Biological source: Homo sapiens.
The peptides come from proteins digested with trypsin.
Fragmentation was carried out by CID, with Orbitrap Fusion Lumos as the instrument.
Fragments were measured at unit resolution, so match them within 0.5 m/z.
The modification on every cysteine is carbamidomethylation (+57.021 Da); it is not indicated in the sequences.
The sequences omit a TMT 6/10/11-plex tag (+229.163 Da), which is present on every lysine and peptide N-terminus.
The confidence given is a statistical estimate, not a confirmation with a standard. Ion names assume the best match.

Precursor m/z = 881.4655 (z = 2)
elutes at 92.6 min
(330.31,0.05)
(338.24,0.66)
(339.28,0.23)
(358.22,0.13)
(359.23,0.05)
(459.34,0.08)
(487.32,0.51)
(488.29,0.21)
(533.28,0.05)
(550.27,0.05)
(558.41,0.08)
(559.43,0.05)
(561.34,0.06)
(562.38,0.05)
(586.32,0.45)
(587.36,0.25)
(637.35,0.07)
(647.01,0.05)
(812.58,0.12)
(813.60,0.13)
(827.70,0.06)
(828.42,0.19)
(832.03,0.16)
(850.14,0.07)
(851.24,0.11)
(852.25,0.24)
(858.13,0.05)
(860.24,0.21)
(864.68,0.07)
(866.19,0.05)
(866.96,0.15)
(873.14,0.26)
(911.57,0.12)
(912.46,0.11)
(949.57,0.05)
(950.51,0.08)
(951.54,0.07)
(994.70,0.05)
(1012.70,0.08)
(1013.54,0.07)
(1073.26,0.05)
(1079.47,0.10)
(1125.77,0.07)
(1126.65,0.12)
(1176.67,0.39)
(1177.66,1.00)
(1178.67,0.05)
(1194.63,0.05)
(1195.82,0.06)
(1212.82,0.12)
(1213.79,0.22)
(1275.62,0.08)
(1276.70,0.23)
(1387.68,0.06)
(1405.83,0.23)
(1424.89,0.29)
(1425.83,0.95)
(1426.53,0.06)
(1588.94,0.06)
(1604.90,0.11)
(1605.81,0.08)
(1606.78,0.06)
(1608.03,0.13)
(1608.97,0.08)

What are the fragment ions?
y2 +YR = 338.24, y4 +PD = 550.27, y5 +S = 637.35, y8 +VTL = 950.51, y9 +E = 1079.47, y10 +P = 1176.67, y11 +V = 1275.62, b1 +Q = 358.22, b2 +E = 487.32, b3 +V = 586.32, b5 +PE = 812.58, b6 +V = 911.57, b7 +T = 1012.70, b8 +L = 1125.77, b9 +S = 1212.82, b11 +PD = 1424.89, y4-NH3 = 533.28, y12-NH3 = 1387.68, b7-H2O = 994.70, b9-H2O = 1194.63, b9-NH3 = 1195.82, a1 = 330.31, a2 = 459.34, a3 = 558.41, b2 13C = 488.29

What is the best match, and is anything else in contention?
{"QEVPEVTLSPDYR": "high"}

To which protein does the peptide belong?
Puratrophin-1 (PLEKHG4, Q58EX7), residues 406 to 418.